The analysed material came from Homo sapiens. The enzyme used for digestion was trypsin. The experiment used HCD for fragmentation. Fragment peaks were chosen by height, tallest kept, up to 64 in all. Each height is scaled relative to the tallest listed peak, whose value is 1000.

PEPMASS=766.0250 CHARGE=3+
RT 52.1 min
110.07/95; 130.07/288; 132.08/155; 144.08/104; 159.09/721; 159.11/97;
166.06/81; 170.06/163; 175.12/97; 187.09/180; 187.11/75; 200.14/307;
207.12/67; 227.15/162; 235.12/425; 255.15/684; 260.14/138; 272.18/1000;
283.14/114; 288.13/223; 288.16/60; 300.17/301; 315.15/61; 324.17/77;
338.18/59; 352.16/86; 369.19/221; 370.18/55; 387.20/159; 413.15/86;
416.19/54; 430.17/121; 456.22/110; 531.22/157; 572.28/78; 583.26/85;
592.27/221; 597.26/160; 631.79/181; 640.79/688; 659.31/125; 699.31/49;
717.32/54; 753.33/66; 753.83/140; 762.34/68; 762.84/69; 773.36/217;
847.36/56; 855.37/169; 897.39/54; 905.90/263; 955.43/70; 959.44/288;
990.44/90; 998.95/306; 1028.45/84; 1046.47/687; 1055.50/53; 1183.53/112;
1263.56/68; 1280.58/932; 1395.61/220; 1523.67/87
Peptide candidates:
#1 WLSVTWQDPHSWNSSFYR (prob. 0.99)
Modified residues: none | Monoisotopic mass: 2295.0498 Da | Intensity explained: 76% | Bond coverage: 16 of 17 | Protein: Interleukin-6 receptor subunit alpha (IL6R, P08887) | Organism: Homo sapiens | Precursor neutral mass: 2295.053 Da | Order not shown by the fragments: S15-F16
Annotation: a2 272.18, y10 1280.58, immonium W 159.09, y10^2 640.79, y8 1046.47, int PH 235.12, y16^2 998.95, b2 300.17, y7 959.44, y14^2 905.90, int TW 288.13, y9^2 592.27, b3-H2O 369.19, y11 1395.61, y6 773.36, y10-H2O^2 631.79, y13^2 855.37, b3 387.20, int TWQD 531.22, y12-NH3^2 753.83, int TW-CO 260.14, y5 659.31, int WQD 430.17, y9 1183.53, int SV-CO 159.11, y1 175.12, immonium H 110.07, y16-NH3^2 990.44, y12 1523.67, y9-H2O^2 583.26, y8-H2O 1028.45, y4 572.28, int SV 187.11, y15^2 955.43, y12^2 13C 762.84, y10-NH3 1263.56, y12^2 762.34, int PH-CO 207.12, y12-H2O^2 753.33, int WQ 315.15, int SVT 288.16, y2 338.18, int TWQ 416.19, y17^2 1055.50